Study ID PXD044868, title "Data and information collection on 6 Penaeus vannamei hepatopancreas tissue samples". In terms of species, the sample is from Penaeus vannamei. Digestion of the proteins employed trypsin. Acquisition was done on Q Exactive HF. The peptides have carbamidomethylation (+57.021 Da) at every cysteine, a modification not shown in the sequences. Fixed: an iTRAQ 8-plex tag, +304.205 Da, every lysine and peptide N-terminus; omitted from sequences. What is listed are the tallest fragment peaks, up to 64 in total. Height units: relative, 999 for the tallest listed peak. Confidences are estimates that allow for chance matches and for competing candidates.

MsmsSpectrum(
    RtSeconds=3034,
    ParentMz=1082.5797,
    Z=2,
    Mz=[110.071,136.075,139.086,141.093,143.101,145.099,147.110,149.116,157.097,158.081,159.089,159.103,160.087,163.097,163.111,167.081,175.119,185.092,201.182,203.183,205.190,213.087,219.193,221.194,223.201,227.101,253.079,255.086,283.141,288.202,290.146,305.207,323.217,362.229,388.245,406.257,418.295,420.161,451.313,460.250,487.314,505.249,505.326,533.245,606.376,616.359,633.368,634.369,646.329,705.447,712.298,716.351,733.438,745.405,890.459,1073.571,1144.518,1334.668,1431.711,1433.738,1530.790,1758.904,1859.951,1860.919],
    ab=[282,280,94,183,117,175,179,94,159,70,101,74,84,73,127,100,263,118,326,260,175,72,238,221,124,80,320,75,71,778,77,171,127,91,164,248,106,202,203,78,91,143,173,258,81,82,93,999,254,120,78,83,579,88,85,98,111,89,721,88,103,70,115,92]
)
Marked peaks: 175.119 y1, 288.202 y2, 460.250 y4, 890.459 y8, 1334.668 y12, 1431.711 y13, 716.351 y13^2, 1530.790 y14, 1758.904 y16, 406.257 b1, 505.326 b2, 634.369 b3, 733.438 b4, 487.314 b2-H2O, 616.359 b3-H2O, 606.376 a3, 705.447 a4, 1073.571 parent-H2O^2
Rank 1: TVEVPPFAESITEGDIR (99%)
Mods: only the fixed ones | Precursor error: +3.8 ppm | Bond coverage: 9 of 16 | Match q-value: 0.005 | Taxon: Penaeus vannamei | Residues the ladder does not order: P6-E9, S10-E13, G14-D15